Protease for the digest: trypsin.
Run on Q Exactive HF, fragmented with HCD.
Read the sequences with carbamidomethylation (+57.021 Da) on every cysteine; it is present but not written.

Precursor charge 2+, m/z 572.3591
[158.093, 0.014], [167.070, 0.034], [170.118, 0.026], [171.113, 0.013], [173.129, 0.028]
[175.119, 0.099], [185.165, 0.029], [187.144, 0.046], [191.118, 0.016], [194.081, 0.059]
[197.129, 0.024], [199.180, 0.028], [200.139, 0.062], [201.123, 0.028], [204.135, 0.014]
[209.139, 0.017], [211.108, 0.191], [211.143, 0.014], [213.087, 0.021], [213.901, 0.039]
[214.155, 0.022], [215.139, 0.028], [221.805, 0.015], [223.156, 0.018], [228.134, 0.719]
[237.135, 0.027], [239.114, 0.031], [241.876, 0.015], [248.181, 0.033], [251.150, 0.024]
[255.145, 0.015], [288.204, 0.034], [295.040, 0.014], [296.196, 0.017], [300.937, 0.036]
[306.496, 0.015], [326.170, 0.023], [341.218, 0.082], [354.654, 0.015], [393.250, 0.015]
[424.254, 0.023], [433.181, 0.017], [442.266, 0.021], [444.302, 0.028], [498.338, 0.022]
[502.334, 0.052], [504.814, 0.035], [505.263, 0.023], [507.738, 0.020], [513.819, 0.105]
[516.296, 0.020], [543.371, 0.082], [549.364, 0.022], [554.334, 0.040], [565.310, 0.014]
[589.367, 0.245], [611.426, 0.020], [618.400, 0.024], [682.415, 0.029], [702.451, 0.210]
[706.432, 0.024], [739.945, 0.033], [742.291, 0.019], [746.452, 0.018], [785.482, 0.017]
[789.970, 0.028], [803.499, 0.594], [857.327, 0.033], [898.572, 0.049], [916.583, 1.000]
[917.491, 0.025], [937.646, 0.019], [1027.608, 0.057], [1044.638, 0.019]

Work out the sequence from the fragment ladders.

Charge 2+ and m/z 572.3591 put the neutral mass of the precursor at 1142.704 Da.

y series from the C-terminal end, starting value H2O + H+ (19.018):
y1 175.119: +156.101 = R
y2 288.204: +113.085 = L/I
y ion 502.334: +214.130 = a gap, perhaps L/I + T
y ion 589.367: +87.033 = S
y ion 702.451: +113.084 = L/I
y ion 803.499: +101.048 = T
y ion 916.583: +113.084 = L/I
y ion 1044.638: +128.055 = Q
Spacing between the final y ion and MH+: 99.07 = V

b ions read from the N-terminal end; the starting point is a proton (1.007):
b2 228.134: +227.127 = a gap, perhaps A + R, or L/I + N, or Q + V
b3 341.218: +113.084 = L/I
b4 442.266: +101.048 = T

That gives VQLTLS<214.130>LR; these steps do not settle the rest. Any L could be I.

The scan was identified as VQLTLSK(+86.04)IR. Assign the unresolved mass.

214.130 Da is K(+86.04), whose residues add up to 214.132.
Its calculated mass is 1142.702 Da, and the precursor gives 1142.704.

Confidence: 0.90
Fragment ions:
- 158.093: y1-17
- 173.129: int. LS-28
- 175.119: y1
- 187.144: int. LT-28
- 197.129: int. LT-18
- 200.139: a2
- 201.123: int. LS
- 211.108: b2-17
- 215.139: int. LT
- 228.134: b2
- 288.204: y2
- 341.218: b3
- 393.250: y6-18^2
- 424.254: b4-18
- 442.266: b4
- 502.334: y3
- 513.819: y8-18^2
- 589.367: y4
- 702.451: y5
- 785.482: y6-18
- 803.499: y6
- 898.572: y7-18
- 916.583: y7
- 1027.608: y8-17
- 1044.638: y8